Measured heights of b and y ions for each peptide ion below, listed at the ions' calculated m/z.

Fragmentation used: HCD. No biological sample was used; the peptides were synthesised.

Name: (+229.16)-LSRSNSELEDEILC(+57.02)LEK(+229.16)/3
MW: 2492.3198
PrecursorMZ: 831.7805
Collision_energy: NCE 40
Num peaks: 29
293.697 30 b3++
343.254 120 b1
376.276 539 y1
394.235 10 b5++
430.286 30 b2
502.272 230 b7++
505.318 380 y2
558.814 80 b8++
586.387 30 b3
618.402 290 y3
623.335 140 b9++
673.419 20 b4
680.849 999 b10++
745.370 679 b11++
778.433 410 y4
787.462 20 b5
801.912 120 b12++
858.454 60 b13++
874.494 20 b6
891.517 270 y5
938.470 20 b14++
1003.537 90 b7
1116.621 40 b8
1133.644 40 y7
1245.664 40 b9
1248.671 30 y8
1360.691 190 b10
1489.733 110 b11
1715.901 20 b13

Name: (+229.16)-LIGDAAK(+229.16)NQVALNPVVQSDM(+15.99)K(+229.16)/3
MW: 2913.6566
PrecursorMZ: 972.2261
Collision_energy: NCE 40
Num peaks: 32
343.254 539 b1
376.276 260 y1
456.338 240 b2
513.360 70 b3
523.311 130 y2
564.363 130 b7++
621.385 270 b8++
628.387 559 b4
638.338 40 y3
685.414 899 b9++
699.424 150 b5
725.370 80 y4
734.948 639 b10++
770.461 999 b6
827.009 300 b12++
853.429 90 y5
884.030 689 b13++
932.556 40 b14++
952.497 70 y6
982.091 50 b15++
1031.625 20 b16++
1051.566 20 y7
1127.719 70 b7
1148.618 80 y8
1196.684 20 b19++
1241.762 70 b8
1262.661 20 y9
1369.820 90 b9
1468.889 70 b10
1539.926 60 b11
1653.010 20 b12
1767.053 30 b13

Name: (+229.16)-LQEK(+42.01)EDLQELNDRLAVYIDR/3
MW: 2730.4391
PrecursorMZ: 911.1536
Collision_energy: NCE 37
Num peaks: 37
175.119 999 y1
290.146 60 y2
343.254 460 b1
385.734 70 b4++
403.230 50 y3
471.313 170 b2
503.296 490 y8++
507.769 60 b6++
564.311 50 b7++
566.293 120 y4
600.355 180 b3
617.831 40 y10++
665.362 90 y5
674.373 190 y11++
692.862 40 b9++
736.399 110 y6
770.461 140 b4
849.483 130 y7
859.465 639 y14++
899.504 120 b5
916.979 90 y15++
941.989 50 b13++
981.500 30 y16++
998.531 70 b14++
1005.584 40 y8
1014.531 410 b6
1034.050 130 b15++
1066.553 70 y17++
1083.584 100 b16++
1127.615 100 b7
1131.074 80 y18++
1165.115 50 b17++
1195.103 80 y19++
1255.673 40 b8
1279.171 300 b19++
1384.716 50 b9
1726.870 30 b12

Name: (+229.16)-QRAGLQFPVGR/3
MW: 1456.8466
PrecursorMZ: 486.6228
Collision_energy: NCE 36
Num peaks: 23
120.081 310 immonium F
175.119 569 y1
214.634 110 y4++
232.140 70 y2
257.669 60 b2++
321.698 40 b4++
331.209 100 y3
358.229 30 b1
378.240 80 b5++
428.262 999 y4
442.269 649 b6++
515.803 500 b7++
564.330 230 b8++
575.330 400 y5
613.864 130 b9++
642.375 200 b10++
703.389 260 y6
755.473 70 b5
816.473 100 y7
873.494 170 y8
883.531 130 b6
944.531 160 y9
1030.599 80 b7

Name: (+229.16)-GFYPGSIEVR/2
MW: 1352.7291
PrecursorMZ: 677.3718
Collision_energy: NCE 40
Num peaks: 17
175.119 739 y1
274.187 999 y2
287.192 330 b1
403.230 60 y3
434.260 579 b2
516.314 40 y4
597.323 689 b3
603.346 30 y5
660.367 60 y6
694.376 30 b4
751.398 190 b5
757.420 380 y7
838.430 410 b6
920.484 110 y8
951.514 90 b7
1067.552 40 y9
1080.556 130 b8

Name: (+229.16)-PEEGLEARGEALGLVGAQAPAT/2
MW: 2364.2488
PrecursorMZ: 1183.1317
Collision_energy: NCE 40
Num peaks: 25
191.103 140 y2
288.155 999 y3
359.193 180 y4
456.266 490 b2
585.308 390 b3
642.330 310 b4
684.852 100 b11++
741.407 80 y16++
755.414 410 b5
769.904 649 b13++
826.446 639 b14++
862.471 140 y18++
875.980 380 b15++
884.456 699 b6
904.491 949 b16++
940.010 629 b17++
955.493 280 b7
1004.039 739 b18++
1039.558 200 b19++
1111.594 140 b8
1123.603 60 b21++
1297.659 130 b10
1481.780 90 b12
1538.801 70 b13
1651.885 60 b14

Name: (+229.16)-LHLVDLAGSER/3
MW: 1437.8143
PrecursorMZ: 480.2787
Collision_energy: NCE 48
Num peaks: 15
175.119 270 y1
240.660 220 b2++
297.202 50 b3++
304.162 30 y2
343.254 999 b1
391.194 20 y3
404.250 40 b5++
448.215 110 y4
480.313 819 b2
519.252 120 y5
593.397 50 b3
632.336 90 y6
747.363 50 y7
807.493 10 b5
846.432 10 y8

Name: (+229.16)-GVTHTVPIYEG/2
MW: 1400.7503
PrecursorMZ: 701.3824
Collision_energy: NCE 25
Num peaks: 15
205.082 10 y2
363.211 60 b5++
368.145 170 y3
412.745 210 b6++
461.271 80 b7++
487.308 10 b3
517.813 430 b8++
578.282 809 y5
599.345 260 b9++
624.367 50 b4
663.866 410 b10++
677.350 30 y6
725.414 160 b5
824.483 999 b6
1034.620 50 b8

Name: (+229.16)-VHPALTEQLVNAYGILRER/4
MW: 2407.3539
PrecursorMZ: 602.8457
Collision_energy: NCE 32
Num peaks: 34
175.119 70 y1
233.652 70 b2++
282.179 240 b3++
304.162 20 y2
317.697 859 b4++
329.239 160 b1
372.230 10 y6++
374.239 320 b5++
424.763 120 b6++
453.761 30 y7++
466.298 999 b2
489.280 180 y8++
546.301 220 y9++
553.314 270 b8++
563.350 10 b3
592.332 10 y15+++
595.836 509 y10++
609.856 80 b9++
634.387 130 b4
648.362 230 y17+++
652.378 400 y11++
659.390 30 b10++
716.411 519 b11++
743.452 10 y6
747.471 70 b5
780.928 420 y13++
831.452 799 y14++
848.519 10 b6
887.994 569 y15++
906.516 10 y7
923.513 120 y16++
972.039 40 y17++
977.562 30 b7
1105.620 10 b8